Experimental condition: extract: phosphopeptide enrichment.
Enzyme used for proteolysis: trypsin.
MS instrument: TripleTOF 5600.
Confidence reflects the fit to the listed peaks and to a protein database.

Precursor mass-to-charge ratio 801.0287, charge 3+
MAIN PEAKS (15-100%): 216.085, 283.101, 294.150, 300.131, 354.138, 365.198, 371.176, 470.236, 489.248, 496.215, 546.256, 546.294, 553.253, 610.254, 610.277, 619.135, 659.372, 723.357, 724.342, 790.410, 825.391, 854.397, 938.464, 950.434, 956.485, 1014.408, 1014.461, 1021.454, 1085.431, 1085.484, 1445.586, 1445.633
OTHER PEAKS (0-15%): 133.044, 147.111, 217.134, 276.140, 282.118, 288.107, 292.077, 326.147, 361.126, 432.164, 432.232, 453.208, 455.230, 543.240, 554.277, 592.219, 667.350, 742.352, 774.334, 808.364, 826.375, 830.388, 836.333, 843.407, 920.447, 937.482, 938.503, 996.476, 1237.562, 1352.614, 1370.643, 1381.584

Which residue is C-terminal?
That is lysine (K).

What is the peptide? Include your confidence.
#1 NGQAVGTNTIGSSEAC[+57.0215]MLGGMAM[+15.9949]K - near certain, 98%

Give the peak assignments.
147.111 -> y1 | 294.150 -> y2 | 553.253 -> y5 | 610.277 -> y6 | 723.357 -> y7 | 854.397 -> y8 | 1014.408 -> y9 | 1085.484 -> y10 | 543.240 -> y10(2+) | 1445.586 -> y14 | 300.131 -> b3 | 371.176 -> b4 | 470.236 -> b5 | 742.352 -> b8 | 843.407 -> b9 | 956.485 -> b10 | 276.140 -> y2-H2O | 432.232 -> y4-CH4SO | 489.248 -> y5-CH4SO | 950.434 -> y9-CH4SO | 282.118 -> b3-H2O | 283.101 -> b3-NH3 | 354.138 -> b4-NH3 | 453.208 -> b5-NH3 | 724.342 -> b8-H2O | 825.391 -> b9-H2O | 826.375 -> b9-NH3 | 938.464 -> b10-H2O | 996.476 -> b11-NH3 | 1370.643 -> b15-NH3 | 133.044 -> immonium C(cam)

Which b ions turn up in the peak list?
b3, b4, b5, b8, b9 and b10.